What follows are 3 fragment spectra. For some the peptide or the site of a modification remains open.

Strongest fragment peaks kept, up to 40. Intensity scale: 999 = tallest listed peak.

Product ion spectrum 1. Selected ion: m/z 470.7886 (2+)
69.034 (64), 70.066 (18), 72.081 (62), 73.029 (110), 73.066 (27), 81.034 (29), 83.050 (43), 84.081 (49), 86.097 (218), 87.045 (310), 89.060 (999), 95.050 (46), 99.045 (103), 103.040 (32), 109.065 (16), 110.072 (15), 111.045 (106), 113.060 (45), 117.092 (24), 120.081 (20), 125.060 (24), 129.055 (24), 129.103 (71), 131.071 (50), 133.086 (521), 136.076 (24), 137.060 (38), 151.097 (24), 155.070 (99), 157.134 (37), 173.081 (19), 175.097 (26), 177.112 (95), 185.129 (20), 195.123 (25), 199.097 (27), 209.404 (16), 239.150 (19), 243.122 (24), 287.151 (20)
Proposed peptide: unknown

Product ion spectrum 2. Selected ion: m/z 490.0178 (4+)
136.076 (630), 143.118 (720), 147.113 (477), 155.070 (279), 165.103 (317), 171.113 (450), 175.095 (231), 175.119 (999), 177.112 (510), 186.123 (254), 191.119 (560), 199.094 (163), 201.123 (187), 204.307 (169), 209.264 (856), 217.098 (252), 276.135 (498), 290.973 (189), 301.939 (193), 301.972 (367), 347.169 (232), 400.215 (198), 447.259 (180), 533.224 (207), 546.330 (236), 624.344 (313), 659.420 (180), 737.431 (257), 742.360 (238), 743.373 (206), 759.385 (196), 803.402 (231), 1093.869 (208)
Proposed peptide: unassigned

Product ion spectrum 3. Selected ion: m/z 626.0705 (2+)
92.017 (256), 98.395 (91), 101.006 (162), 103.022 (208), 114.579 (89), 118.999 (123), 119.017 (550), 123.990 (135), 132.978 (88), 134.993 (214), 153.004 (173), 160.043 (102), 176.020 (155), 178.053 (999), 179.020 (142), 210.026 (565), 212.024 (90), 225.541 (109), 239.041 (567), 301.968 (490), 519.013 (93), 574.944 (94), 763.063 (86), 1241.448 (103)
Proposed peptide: unassigned

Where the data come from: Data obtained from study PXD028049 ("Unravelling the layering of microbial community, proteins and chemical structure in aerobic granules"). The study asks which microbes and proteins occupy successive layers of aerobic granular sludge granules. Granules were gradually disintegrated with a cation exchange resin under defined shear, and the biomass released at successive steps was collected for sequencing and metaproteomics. Digestion protease: trypsin. Instrument used: Q Exactive HF.